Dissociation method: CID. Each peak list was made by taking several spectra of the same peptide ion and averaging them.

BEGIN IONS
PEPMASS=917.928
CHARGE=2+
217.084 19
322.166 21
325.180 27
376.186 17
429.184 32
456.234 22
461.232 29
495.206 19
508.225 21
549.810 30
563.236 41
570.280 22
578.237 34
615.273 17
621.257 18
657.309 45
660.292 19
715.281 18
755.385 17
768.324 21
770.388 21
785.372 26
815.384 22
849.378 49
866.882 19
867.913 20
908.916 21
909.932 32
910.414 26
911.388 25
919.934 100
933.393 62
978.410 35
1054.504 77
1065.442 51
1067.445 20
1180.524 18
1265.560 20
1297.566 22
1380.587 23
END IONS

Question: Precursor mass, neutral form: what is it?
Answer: (m/z − 1.00728) × 2 = 1833.841 Da.

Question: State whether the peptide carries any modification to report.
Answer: Yes. To be listed: carbamidomethylation on C12.

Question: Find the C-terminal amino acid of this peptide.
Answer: Lysine, K.

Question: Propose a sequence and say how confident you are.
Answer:
* IDNINSLSEIDC(cam)GEQK (confidence 0.99)

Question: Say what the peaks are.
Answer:
456.23  b(4)
461.23  y(4)
570.28  b(5)
621.26  y(5)
657.31  b(6)
770.39  b(7)
849.38  y(7)
908.92  precursor-H2O^2
978.41  y(8)
1065.44  y(9)
1265.56  y(11)

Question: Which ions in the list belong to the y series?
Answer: y4, y5, y7, y8, y9 and y11.